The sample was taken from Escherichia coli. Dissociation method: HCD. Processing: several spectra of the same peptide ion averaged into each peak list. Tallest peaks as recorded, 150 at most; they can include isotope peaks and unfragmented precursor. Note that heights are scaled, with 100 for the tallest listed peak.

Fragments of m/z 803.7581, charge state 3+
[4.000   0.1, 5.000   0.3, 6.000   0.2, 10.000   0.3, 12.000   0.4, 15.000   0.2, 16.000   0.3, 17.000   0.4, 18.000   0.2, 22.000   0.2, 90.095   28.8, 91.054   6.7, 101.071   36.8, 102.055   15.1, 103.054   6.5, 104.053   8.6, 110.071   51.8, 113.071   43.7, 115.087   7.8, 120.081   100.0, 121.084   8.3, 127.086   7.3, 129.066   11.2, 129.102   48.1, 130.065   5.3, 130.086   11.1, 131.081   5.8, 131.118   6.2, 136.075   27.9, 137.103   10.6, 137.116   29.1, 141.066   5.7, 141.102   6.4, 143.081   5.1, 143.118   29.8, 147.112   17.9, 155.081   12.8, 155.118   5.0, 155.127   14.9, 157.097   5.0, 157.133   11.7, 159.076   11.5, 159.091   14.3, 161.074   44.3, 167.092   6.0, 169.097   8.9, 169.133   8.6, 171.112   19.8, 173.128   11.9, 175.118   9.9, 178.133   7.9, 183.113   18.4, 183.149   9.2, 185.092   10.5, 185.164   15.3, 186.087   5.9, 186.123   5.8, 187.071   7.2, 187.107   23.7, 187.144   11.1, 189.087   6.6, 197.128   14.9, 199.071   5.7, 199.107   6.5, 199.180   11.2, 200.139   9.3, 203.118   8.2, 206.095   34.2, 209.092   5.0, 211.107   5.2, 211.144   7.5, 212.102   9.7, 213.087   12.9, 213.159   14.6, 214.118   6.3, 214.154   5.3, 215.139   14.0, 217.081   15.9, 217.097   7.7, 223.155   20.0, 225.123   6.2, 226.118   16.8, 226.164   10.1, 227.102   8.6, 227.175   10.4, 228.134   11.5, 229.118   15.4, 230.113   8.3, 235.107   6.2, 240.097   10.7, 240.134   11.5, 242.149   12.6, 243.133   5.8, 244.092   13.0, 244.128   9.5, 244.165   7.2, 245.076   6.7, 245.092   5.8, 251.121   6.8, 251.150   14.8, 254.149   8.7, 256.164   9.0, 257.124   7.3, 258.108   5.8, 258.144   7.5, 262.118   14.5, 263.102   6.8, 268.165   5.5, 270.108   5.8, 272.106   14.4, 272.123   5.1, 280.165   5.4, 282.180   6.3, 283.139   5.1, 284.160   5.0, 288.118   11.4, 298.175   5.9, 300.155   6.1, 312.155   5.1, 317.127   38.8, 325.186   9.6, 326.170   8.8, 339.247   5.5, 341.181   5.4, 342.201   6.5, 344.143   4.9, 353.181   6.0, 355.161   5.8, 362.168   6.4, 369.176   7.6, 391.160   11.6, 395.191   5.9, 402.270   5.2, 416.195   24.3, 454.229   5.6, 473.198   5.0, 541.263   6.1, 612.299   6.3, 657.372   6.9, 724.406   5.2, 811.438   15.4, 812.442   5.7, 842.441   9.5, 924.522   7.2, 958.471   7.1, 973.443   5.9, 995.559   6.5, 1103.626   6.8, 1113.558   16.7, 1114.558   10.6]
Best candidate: AVSEATAEVDVISAAALSEQQLAK(+8.01) 90%
Molecular formula: C96[13C]6H173N25[15N]2O39
Protein match: ATP synthase subunit delta (atpH, P0ABA4)
Protein positions: 101-124
Species: Escherichia coli
Matched peaks: 101.071 [immonium Q], 102.055 [immonium E], 137.116 [y1-H2O], 143.118 [a2], 155.127 [y1], 171.112 [b2], 226.164 [y2], 240.134 [b3-H2O], 258.144 [b3], 339.247 [y3], 369.176 [b4-H2O], 541.263 [b6-H2O], 612.299 [b7-H2O], 724.406 [y6], 811.438 [y7], 812.442 [y7+i], 924.522 [y8], 973.443 [b10], 995.559 [y9]